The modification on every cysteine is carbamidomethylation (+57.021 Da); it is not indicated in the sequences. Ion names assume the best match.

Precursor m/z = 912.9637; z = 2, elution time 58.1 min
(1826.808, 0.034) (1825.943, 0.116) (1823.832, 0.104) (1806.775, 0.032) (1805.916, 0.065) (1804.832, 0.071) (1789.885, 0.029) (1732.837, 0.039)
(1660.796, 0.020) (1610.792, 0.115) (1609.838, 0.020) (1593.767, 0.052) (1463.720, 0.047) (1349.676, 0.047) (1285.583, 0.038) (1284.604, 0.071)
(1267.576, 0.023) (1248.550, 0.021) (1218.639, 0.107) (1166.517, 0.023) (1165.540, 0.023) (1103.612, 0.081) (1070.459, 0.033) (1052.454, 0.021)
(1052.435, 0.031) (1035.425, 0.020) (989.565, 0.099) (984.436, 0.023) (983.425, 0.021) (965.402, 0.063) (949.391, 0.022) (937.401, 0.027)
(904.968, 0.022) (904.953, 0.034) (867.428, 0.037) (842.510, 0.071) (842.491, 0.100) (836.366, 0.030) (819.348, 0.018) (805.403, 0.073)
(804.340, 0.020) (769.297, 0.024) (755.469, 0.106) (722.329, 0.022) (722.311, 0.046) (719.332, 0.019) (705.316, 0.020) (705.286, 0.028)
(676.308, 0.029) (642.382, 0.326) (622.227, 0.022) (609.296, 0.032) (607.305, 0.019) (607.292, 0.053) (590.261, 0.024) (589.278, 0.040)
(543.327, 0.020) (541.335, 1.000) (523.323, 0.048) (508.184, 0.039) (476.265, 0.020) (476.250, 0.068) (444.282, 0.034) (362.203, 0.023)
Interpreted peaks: 444.28 -> y(4); 541.34 -> y(5) +P; 642.38 -> y(6) +T; 755.47 -> y(7) +I; 842.49 -> y(8) +S; 989.57 -> y(9) +F; 1103.61 -> y(10) +N; 1218.64 -> y(11) +N[Deamidated]; 1349.68 -> y(12) +M; 1463.72 -> y(13) +N; 1610.79 -> y(14) +F; 362.20 -> b(3) +TLF; 476.25 -> b(4) +N; 607.29 -> b(5) +M; 722.31 -> b(6) +N[Deamidated]; 836.37 -> b(7) +N; 983.43 -> b(8) +F; 1070.46 -> b(9) +S; 1284.60 -> b(11) +IT; 523.32 -> y(5)-H2O; 1593.77 -> y(14)-NH3; 589.28 -> b(5)-H2O; 590.26 -> b(5)-NH3; 705.29 -> b(6)-NH3; 1052.45 -> b(9)-H2O; 1165.54 -> b(10)-H2O; 1166.52 -> b(10)-NH3; 1267.58 -> b(11)-NH3; 1660.80 -> b(15)-H2O; 508.18 -> int. FNMN[Deamidated]; 984.44 -> b(8) isotope
Peptide call: TLFNMN[Deamidated]NFSITPPLSK
Posterior probability: 0.99
Modifications: deamidation on N6; Calculated monoisotopic mass: 1823.9128 Da; Intensity explained: 69%; Cleavages seen: 11 of 15; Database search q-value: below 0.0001; Order not fixed by the main ion series: T1-L2, P13-K16

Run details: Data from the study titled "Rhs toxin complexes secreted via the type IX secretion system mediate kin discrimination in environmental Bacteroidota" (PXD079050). Sample organism: Chryseobacterium nematophagum. Experimental condition: material: culture supernatant (secreted proteins); genotype: wild type; time: overnight culture; extract: TCA precipitation. The digesting enzyme was trypsin. Recorded on timsTOF HT.